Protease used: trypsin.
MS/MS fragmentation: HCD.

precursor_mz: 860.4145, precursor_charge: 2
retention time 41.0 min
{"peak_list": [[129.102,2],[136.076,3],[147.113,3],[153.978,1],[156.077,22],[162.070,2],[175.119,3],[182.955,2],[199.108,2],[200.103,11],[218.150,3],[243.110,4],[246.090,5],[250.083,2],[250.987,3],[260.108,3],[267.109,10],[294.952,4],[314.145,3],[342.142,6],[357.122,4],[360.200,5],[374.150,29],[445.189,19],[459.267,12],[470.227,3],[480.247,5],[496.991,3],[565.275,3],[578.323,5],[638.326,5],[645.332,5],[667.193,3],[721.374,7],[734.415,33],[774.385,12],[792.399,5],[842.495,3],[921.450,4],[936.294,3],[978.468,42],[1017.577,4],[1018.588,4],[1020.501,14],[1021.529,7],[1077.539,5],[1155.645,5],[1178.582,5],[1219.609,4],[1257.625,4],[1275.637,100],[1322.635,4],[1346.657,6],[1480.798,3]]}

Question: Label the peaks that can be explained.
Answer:
- y1 +R, 175.12
- y3 +GQ, 360.20
- y4 +V, 459.27
- y6 +AD, 645.33
- y7 +E, 774.39
- y8 +F, 921.45
- y9 +G, 978.47
- y10 +V, 1077.54
- y11 +T, 1178.58
- y12 +P, 1275.64
- y12++, 638.33
- y13 +A, 1346.66
- b2 +MN, 246.09
- b3 +Q, 374.15
- b4 +A, 445.19
- y12-H2O, 1257.63
- b3-NH3, 357.12
- internal-PT, 199.11
- internal-QA, 200.10
- internal-NQ, 243.11
- internal-NQA, 314.15

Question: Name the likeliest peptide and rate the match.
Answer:
* MNQAPTVGFEADVGQR, probability 0.99

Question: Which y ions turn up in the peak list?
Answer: y1, y3, y4, y6, y7, y8, y9, y10, y11, y12 and y13.

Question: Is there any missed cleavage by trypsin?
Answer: None.

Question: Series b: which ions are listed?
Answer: b2, b3 and b4.